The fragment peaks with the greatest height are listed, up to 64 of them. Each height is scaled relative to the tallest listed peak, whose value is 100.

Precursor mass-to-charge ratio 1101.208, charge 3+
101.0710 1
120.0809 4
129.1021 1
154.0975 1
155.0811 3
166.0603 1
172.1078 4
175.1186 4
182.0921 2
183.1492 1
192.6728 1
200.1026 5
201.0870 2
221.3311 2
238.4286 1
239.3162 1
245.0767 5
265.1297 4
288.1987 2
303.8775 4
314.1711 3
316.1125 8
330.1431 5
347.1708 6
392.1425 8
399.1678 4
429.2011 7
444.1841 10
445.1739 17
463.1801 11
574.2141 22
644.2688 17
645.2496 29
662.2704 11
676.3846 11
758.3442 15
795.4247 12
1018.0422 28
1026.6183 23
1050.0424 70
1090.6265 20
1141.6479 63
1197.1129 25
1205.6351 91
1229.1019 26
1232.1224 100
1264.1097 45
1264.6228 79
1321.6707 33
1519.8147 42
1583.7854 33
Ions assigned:
a1: 101.0710
immonium F: 120.0809
a2: 172.1078
y1: 175.1186
b2-H2O: 182.0921
b2: 200.1026
int EA: 201.0870
int DE: 245.0767
y2: 288.1987
int EAI: 314.1711
int DEA: 316.1125
b3-NH3: 330.1431
b3: 347.1708
int FDE: 392.1425
b4-H2O: 444.1841
b4-NH3: 445.1739
int AFDE: 463.1801
b5-NH3: 574.2141
b6-H2O: 644.2688
b6-NH3: 645.2496
b6: 662.2704
y5: 676.3846
b7-NH3: 758.3442
y18-CH4SO++: 1018.0422
y18++: 1050.0424
y9: 1090.6265
y10-CH4SO: 1141.6479
y10: 1205.6351
y22++: 1264.1097
Peptide candidates: {"QAFDEAIAELDSLGEESYKDSTLIM[Oxidation]QLLR": "90%"}
PTMs: oxidation on M25
Cleavages seen: 10 of 28
Protein: 14-3-3 domain-containing protein (PPAR00522_LOCUS3004, A0A7S0YEX3)
Residues: 202-230
Neutral mass: 3300.602 Da
Residues the ladder does not order: Q1-A2, D4-A6, A8-D11, S12-K19, S21-I24, M25-L27

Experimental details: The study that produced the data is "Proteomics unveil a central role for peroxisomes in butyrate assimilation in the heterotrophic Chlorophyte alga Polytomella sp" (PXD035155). The sample was obtained from Polytomella sp. SAG 198.80. Sample conditions: strain: SAG 198.80; material: cells; medium: HBP medium with butyrate (1 gC/L); time: exponential growth phase. Peptides were produced with trypsin as the protease. Spectra were acquired on Q Exactive HF.